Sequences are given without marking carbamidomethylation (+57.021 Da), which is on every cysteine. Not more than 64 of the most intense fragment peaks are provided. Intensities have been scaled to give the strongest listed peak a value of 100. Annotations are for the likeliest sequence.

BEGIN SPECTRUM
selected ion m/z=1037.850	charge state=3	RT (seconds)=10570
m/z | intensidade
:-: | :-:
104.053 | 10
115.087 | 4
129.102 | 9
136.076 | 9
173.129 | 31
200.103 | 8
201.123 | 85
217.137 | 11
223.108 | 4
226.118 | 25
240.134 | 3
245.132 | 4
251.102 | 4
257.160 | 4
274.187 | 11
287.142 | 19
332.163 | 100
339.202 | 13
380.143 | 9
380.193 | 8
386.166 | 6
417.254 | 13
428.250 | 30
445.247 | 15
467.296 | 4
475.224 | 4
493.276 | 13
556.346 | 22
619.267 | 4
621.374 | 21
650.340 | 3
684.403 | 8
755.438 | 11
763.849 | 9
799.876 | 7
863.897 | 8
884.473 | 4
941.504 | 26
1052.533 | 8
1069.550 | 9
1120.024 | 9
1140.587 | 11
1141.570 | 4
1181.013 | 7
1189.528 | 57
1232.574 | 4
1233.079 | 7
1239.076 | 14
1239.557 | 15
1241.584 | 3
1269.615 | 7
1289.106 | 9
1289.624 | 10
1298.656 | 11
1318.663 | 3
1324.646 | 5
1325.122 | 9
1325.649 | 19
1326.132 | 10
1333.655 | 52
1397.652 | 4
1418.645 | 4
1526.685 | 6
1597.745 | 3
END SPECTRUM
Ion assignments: y4 at 428.250, y5 at 556.346, y6 at 684.403, y7 at 755.438, y8 at 884.473, y9 at 941.504, y10 at 1069.550, y11 at 1140.587, y24 2+ at 1333.655, b2 at 201.123, b3 at 332.163, b4 at 445.247, y10-NH3 at 1052.533, y24-H2O 2+ at 1324.646, y24-NH3 2+ at 1325.122, a2 at 173.129, a4 at 417.254, AQ internal at 200.103, MI-CO internal at 217.137, PQ internal at 226.118, MI internal at 245.132, QK internal at 257.160, PQL internal at 339.202, PGPQ internal at 380.193, EAQG internal at 386.166, PQLK internal at 467.296, PGPQL internal at 493.276, PGPQLK internal at 621.374, immonium M at 104.053, immonium Y at 136.076
Proposed peptides:
- TVMIPGPQLKPEEEYEEAQGEAQKPQLA picked at isotope +1 [90%]
Mods: none | Monoisotopic mass: 3109.5278 Da | Share of listed intensity explained: 65% | Bonds covered: 11 of 27 | From protein: Large ribosomal subunit protein mL45 (MRPL45, Q9BRJ2) | Location: 279-306 | Taxon: Homo sapiens

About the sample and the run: Species of origin: Homo sapiens. The fragmentation method was HCD.